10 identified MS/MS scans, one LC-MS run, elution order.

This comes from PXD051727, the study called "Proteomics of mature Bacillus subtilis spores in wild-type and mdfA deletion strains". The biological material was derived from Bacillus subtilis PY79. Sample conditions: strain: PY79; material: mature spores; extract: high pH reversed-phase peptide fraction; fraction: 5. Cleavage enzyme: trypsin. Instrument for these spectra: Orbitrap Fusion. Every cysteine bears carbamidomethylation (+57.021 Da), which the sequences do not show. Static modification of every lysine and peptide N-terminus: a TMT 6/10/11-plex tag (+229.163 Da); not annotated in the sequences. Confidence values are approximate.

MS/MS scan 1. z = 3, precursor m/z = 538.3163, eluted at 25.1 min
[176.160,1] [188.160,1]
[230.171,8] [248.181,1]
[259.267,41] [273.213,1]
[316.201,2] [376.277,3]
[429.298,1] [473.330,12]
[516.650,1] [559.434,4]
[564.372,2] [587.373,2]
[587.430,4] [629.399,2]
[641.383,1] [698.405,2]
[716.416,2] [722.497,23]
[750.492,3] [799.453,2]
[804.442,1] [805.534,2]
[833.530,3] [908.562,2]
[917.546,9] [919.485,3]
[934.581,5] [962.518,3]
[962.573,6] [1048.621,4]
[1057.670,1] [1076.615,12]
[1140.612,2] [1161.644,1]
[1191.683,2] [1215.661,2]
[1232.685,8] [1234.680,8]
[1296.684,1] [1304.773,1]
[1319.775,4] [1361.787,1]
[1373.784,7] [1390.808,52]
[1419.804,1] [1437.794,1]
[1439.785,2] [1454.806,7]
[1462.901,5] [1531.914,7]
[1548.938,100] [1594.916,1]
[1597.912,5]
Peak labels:
376.277: y1
473.330: y2
587.373: y3
716.416: y4
587.430: b1
750.492: b2
1140.612: b5
698.405: y4-H2O
799.453: y5-CH4SO
962.518: y6-CH4SO
833.530: b3-CH4SO
962.573: b4-CH4SO
1076.615: b5-CH4SO
559.434: a1
722.497: a2
230.171: whole tag
Candidate peptides:
- KYM(ox)ENPK (0.90)
Molecular formula: C64[13C]12H124N13[15N]3O19S; Intensity explained: 24%; Precursor neutral mass: 1611.927 Da

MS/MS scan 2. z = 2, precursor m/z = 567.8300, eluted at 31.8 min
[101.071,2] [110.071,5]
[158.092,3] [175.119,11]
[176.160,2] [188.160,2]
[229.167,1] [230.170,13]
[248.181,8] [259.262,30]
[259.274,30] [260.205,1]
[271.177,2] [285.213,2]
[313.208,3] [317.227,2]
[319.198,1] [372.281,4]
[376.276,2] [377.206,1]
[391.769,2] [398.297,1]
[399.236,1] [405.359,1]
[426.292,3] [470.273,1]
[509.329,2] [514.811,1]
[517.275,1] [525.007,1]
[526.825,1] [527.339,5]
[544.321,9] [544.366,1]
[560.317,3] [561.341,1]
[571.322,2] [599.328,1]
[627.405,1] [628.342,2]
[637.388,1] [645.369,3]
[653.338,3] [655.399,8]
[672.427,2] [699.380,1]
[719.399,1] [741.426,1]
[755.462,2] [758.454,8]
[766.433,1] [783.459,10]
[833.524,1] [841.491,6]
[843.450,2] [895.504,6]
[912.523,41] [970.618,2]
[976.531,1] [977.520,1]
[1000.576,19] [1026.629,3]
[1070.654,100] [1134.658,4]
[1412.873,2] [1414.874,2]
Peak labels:
175.119: y1
544.321: y4
645.369: y5
758.454: y6
377.206: b1
719.399: b4
158.092: y1-NH3
271.177: y2-NH3
399.236: y3-NH3
628.342: y5-NH3
741.426: y6-NH3
426.292: b2-CH4SO
527.339: b3-CH4SO
655.399: b4-CH4SO
783.459: b5-CH4SO
1134.658: parent
101.071: imm Q
230.170: whole tag
Candidate peptides:
- M(ox)LTQQLR (0.90)
Molecular formula: C45[13C]4H88N13[15N]O14S; Intensity explained: 22%; Precursor neutral mass: 1133.645 Da

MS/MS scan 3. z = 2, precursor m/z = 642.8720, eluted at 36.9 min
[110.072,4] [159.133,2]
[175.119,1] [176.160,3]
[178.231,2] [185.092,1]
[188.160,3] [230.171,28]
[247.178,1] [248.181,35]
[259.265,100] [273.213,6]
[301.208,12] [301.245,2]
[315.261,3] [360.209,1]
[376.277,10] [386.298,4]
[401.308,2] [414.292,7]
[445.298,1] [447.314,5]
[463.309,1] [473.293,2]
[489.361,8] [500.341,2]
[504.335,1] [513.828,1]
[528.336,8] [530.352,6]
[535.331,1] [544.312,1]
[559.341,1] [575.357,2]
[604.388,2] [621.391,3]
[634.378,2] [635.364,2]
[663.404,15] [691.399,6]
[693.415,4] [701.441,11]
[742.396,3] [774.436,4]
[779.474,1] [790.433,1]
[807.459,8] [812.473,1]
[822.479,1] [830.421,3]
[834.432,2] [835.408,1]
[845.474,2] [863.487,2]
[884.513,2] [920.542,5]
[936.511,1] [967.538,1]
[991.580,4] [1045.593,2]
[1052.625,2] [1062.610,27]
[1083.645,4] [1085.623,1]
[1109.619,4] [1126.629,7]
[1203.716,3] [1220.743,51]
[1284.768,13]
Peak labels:
376.277: y1
447.314: y2
301.208: b1
414.292: b2
528.336: b3
691.399: b4
530.352: y3-CH4SO
693.415: y4-CH4SO
807.459: y5-CH4SO
920.542: y6-CH4SO
774.436: b5-CH4SO
845.474: b6-CH4SO
273.213: a1
386.298: a2
500.341: a3
663.404: a4
230.171: whole tag
Candidate peptides:
- AINYM(ox)AK (0.90)
Molecular formula: C52[13C]8H99N11[15N]2O15S; Intensity explained: 28%; Precursor neutral mass: 1283.729 Da

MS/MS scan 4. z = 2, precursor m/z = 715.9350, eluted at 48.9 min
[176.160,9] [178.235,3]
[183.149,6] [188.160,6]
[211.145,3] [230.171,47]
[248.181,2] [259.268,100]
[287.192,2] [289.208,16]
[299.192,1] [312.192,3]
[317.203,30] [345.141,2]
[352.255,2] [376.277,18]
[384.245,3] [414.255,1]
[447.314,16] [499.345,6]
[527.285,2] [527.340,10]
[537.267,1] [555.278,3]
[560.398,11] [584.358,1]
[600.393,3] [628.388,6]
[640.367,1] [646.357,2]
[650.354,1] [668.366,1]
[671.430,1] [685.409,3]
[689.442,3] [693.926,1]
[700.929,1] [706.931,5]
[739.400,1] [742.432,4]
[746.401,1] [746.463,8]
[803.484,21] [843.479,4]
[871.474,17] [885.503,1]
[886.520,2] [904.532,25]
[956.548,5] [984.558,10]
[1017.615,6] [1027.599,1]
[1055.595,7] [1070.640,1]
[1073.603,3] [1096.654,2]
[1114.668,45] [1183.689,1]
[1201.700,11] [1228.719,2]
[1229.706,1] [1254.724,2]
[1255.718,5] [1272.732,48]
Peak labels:
376.277: y1
447.314: y2
560.398: y3
689.442: y4
746.463: y5
803.484: y6
904.532: y7
1017.615: y8
1114.668: y9
317.203: b1
414.255: b2
527.340: b3
628.388: b4
685.409: b5
742.432: b6
871.474: b7
984.558: b8
1055.595: b9
671.430: y4-H2O
886.520: y7-H2O
1096.654: y9-H2O
289.208: a1
499.345: a3
600.393: a4
843.479: a7
1027.599: a9
706.931: parent-H2O++
183.149: PL-CO internal
211.145: PL internal
312.192: PLT internal
345.141: TGGE internal
555.278: PLTGGE internal
230.171: whole tag
Candidate peptides:
- SPLTGGELAK (0.99)
Molecular formula: C58[13C]8H113N13[15N]2O19; Intensity explained: 60%; Precursor neutral mass: 1429.855 Da

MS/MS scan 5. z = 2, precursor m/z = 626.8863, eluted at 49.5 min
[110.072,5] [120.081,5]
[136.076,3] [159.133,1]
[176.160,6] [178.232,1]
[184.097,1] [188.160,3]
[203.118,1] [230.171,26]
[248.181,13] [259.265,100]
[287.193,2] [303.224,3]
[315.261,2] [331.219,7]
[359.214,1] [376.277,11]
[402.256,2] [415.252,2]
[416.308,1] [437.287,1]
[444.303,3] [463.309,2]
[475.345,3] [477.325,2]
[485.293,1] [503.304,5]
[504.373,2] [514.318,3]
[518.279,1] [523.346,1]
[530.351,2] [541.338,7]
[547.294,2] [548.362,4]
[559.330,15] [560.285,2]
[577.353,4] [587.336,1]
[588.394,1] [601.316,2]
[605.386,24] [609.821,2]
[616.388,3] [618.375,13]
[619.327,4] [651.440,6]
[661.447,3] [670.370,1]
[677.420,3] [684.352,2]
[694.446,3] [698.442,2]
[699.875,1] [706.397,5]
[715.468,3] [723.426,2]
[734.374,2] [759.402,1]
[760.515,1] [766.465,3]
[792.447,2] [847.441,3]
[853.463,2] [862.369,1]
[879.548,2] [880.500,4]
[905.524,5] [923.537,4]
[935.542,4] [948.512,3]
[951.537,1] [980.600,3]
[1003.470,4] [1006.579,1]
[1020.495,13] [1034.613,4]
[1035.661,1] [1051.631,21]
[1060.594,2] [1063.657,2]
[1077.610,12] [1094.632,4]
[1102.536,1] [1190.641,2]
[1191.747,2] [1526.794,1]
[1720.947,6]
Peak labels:
444.303: y3
694.446: y5
331.219: b1
559.330: b3
677.420: y5-NH3
905.524: y7-NH3
303.224: a1
618.375: parent-NH3++
110.072: imm H
230.171: whole tag
Candidate peptides:
- TDLLHLRR (0.85)
Molecular formula: C52[13C]4H98N17[15N]O14; Intensity explained: 18%; Precursor neutral mass: 1251.758 Da

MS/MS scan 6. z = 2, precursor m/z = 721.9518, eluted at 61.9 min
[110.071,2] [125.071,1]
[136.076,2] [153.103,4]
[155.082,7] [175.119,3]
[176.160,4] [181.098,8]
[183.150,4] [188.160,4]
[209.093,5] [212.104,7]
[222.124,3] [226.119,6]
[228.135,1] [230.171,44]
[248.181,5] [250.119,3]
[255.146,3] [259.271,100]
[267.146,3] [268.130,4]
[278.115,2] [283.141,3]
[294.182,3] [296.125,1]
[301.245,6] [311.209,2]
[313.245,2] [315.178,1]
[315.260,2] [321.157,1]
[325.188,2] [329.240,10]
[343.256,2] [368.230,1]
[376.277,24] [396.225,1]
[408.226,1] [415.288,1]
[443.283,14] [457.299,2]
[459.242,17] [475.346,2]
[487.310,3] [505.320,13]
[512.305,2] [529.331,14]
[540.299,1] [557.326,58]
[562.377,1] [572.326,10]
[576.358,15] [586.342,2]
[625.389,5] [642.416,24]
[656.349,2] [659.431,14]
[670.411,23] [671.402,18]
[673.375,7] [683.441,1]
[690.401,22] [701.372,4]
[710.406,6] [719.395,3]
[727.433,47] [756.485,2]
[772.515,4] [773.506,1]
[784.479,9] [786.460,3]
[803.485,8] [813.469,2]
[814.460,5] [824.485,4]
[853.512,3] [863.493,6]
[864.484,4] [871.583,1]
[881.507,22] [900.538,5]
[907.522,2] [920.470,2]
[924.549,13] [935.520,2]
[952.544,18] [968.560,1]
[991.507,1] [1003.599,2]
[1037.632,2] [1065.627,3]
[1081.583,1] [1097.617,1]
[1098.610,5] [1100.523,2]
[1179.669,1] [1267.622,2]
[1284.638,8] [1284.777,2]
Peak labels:
376.277: y1
475.346: y2
562.377: y3
659.431: y4
772.515: y5
871.583: y6
459.242: b3
572.326: b4
784.479: b6
968.560: b8
756.485: a6
230.171: whole tag
Candidate peptides:
- GGDIVLPSVK (0.90)
Molecular formula: C60[13C]8H117N13[15N]2O18; Intensity explained: 17%; Precursor neutral mass: 1441.889 Da

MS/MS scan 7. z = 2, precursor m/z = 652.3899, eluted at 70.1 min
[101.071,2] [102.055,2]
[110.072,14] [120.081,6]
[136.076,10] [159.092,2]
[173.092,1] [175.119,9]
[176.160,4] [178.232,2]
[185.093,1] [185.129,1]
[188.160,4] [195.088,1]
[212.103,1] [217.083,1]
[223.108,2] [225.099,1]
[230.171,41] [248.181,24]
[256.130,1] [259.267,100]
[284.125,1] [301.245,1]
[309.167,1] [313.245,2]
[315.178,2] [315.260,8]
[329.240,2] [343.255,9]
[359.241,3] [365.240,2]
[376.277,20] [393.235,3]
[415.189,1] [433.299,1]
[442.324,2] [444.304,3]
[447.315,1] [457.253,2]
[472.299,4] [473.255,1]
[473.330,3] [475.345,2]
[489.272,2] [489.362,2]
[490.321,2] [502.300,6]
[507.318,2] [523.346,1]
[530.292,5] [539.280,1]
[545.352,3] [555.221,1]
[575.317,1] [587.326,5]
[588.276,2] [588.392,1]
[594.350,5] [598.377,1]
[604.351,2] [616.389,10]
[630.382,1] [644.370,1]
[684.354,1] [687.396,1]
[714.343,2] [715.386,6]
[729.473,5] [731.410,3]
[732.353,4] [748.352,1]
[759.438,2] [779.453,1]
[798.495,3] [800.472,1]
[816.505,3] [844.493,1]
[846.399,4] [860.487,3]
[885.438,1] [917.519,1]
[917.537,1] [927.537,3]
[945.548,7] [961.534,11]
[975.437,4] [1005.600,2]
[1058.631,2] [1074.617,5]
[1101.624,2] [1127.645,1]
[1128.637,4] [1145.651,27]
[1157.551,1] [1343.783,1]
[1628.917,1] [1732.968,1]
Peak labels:
175.119: y1
359.241: y3
575.317: y5
759.438: y7
860.487: y8
961.534: y9
343.255: b1
444.304: b2
545.352: b3
616.389: b4
729.473: b5
816.505: b6
945.548: b7
1058.631: b8
598.377: b4-H2O
798.495: b6-H2O
927.537: b7-H2O
315.260: a1
588.392: a4
102.055: imm E
230.171: whole tag
Candidate peptides:
- ITTAISELAR (0.99)
Molecular formula: C54[13C]4H103N14[15N]O18; Intensity explained: 27%; Precursor neutral mass: 1302.765 Da

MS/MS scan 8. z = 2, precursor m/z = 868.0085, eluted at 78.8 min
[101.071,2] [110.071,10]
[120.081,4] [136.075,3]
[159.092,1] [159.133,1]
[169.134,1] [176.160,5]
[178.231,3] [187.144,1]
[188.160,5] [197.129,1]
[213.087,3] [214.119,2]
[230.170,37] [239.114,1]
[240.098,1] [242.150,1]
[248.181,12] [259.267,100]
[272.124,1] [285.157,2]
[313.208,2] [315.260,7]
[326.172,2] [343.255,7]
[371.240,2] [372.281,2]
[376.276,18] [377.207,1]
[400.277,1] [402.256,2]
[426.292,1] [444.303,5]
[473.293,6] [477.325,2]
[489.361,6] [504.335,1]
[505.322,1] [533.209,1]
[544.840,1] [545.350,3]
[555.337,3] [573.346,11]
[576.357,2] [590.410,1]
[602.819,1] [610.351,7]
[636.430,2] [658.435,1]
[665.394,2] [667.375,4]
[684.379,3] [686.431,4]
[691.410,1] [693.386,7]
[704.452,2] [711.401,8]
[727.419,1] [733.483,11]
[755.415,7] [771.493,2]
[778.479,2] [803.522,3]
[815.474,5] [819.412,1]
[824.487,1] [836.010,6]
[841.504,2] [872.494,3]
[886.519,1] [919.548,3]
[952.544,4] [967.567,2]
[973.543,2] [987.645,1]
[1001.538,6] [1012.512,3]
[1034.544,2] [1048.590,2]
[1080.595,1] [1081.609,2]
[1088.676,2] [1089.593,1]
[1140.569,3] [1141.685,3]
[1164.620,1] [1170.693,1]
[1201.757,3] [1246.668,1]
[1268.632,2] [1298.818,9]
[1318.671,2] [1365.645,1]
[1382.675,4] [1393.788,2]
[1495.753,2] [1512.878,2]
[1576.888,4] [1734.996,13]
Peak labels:
376.276: y1
477.325: y2
590.410: y3
704.452: y4
803.522: y5
987.645: y7
377.207: b1
819.412: b5
426.292: b2-CH4SO
555.337: b3-CH4SO
684.379: b4-CH4SO
755.415: b5-CH4SO
967.567: b7-CH4SO
1081.609: b8-CH4SO
836.010: parent-CH4SO++
230.170: whole tag
Candidate peptides:
- M(ox)IEEAIVNLTK (0.90)
Molecular formula: C71[13C]8H137N15[15N]2O23S; Intensity explained: 20%; Precursor neutral mass: 1734.002 Da
Probable second peptide in the scan: LTEIEGEPFLK [z=2] - b2 444.303, y2 489.361, b3 573.346, y3 636.430, b4 686.431, y4 733.483, b5 815.474, b6 872.494, y6 919.548, b7 1001.538, y7 1048.590

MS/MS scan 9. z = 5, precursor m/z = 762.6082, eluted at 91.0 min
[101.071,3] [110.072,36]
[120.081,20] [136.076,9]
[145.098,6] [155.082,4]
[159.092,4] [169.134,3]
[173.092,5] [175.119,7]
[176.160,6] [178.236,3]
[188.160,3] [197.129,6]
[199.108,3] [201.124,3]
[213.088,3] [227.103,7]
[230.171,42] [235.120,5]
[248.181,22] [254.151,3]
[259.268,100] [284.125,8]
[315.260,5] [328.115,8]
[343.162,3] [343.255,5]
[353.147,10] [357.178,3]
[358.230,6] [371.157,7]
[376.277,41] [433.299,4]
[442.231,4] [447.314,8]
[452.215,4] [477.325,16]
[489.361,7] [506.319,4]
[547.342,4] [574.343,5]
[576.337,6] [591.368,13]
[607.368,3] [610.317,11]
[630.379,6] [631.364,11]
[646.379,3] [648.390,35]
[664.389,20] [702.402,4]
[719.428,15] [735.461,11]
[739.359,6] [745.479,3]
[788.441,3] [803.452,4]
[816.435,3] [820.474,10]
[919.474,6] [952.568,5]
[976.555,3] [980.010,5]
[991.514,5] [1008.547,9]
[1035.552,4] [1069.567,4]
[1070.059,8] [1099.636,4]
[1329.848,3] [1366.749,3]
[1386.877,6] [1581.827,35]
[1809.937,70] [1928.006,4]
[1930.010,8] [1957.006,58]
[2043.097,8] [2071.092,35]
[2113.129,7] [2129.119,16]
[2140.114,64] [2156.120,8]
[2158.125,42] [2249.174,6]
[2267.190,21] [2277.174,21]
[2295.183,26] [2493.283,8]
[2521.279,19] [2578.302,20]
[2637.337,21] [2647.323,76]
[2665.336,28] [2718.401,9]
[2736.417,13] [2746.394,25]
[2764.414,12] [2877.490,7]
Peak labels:
376.277: y1
477.325: y2
591.368: y3
648.390: y4
719.428: y5
820.474: y6
358.230: b1
610.317: b3
739.359: b4
1008.547: b6
1581.827: b11
1809.937: b13
1957.006: b14
1035.552: b15++
574.343: y3-NH3
630.379: y4-H2O
631.364: y4-NH3
702.402: y5-NH3
803.452: y6-NH3
991.514: b6-NH3
2140.114: b16-NH3
1070.059: b16-H2O++
2277.174: b17-NH3
2647.323: b21-NH3
2746.394: b22-NH3
145.098: TA-CO internal
155.082: TA-H2O internal
173.092: TA internal
199.108: PE-CO internal
201.124: IS internal
227.103: PE internal
235.120: HP internal
284.125: PEG internal
371.157: PEGS internal
101.071: imm Q
110.072: imm H
120.081: imm F
230.171: whole tag
Candidate peptides:
- QHDELRPITFDLDFISHPEGSVLITAGNTK (0.90)
Molecular formula: C165[13C]8H272N42[15N]2O52; Intensity explained: 52%; Precursor neutral mass: 3808.005 Da

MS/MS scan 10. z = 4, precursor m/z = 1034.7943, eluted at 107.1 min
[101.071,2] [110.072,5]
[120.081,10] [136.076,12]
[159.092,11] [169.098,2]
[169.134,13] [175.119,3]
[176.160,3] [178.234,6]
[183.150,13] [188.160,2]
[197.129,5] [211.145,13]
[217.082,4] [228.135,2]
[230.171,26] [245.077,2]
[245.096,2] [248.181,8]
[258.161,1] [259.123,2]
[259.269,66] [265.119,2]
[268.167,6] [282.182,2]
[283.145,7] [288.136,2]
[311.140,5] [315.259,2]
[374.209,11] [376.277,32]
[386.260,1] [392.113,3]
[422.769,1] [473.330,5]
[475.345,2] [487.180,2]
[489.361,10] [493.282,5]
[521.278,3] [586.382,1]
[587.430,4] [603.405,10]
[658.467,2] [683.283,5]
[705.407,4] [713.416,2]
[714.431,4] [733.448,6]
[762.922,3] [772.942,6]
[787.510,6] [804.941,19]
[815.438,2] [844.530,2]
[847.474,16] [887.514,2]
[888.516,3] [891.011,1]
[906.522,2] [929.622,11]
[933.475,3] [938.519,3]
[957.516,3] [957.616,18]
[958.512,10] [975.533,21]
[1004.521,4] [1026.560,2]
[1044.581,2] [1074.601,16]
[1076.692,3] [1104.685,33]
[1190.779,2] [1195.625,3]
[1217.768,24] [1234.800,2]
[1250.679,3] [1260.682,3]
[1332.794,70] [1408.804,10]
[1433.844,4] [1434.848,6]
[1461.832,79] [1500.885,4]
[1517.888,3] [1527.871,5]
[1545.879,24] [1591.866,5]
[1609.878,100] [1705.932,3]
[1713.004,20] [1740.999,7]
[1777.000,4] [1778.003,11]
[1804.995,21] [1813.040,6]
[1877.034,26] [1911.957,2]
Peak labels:
376.277: y1
489.361: y2
603.405: y3
847.474: y5
975.533: y6
1074.601: y7
1260.682: y8
587.430: b1
658.467: b2
787.510: b3
844.530: b4
422.769: b4++
957.616: b5
1104.685: b6
1217.768: b7
1332.794: b8
1461.832: b9
804.941: b10++
1705.932: b11
1804.995: b12
938.519: b13++
586.382: y3-NH3
714.431: y4-H2O
957.516: y6-H2O
958.512: y6-NH3
1740.999: b12-CH4SO
929.622: a5
1076.692: a6
1433.844: a9
1777.000: a12
169.098: AP internal
169.134: PV-CO internal
183.150: PI-CO internal
197.129: PV internal
211.145: PI internal
217.082: TD internal
228.135: VQ internal
245.077: DE internal
245.096: M(ox)P internal
265.119: YT internal
268.167: PVA internal
282.182: API internal
283.145: YF-CO internal
288.136: TW internal
311.140: YF internal
374.209: PIY internal
392.113: DEM(ox) internal
487.180: QDEN internal
521.278: PIYF internal
101.071: imm Q
120.081: imm F
136.076: imm Y
159.092: imm W
230.171: whole tag
1434.848: a9 iso1
Candidate peptides:
- KAEGIFIDEM(ox)PVAPIYFYTDTWVQDENLK (0.99)
Molecular formula: C184[13C]12H294N37[15N]3O55S; Intensity explained: 61%; Precursor neutral mass: 4135.148 Da